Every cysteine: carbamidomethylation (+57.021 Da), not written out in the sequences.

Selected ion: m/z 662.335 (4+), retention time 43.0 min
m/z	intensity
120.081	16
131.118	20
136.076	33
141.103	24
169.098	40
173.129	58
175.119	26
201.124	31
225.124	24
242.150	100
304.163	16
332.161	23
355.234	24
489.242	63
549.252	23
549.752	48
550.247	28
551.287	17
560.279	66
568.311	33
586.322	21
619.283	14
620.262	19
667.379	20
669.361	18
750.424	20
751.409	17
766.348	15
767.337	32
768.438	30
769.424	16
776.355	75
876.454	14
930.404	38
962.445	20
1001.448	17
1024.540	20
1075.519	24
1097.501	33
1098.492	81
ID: [Acetyl]-RDLEVDGRFVTLQIWDTAGQER
Posterior probability: 0.90
Mods: acetylation on the N-terminus
Elemental formula: C115H180N34O38
Bond coverage: 6 of 21
From protein: Ras-related protein Rab-9B (RAB9B, Q9NP90)
Neutral mass: 2645.311 Da
What each peak is: 120.081 imm F; 175.119 y1; 304.163 y2; 355.234 int. LQI; 489.242 y4; 560.279 y5; 776.355 y7; 1075.519 y9

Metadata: The sample material stems from Homo sapiens. Note that fragmentation was by HCD.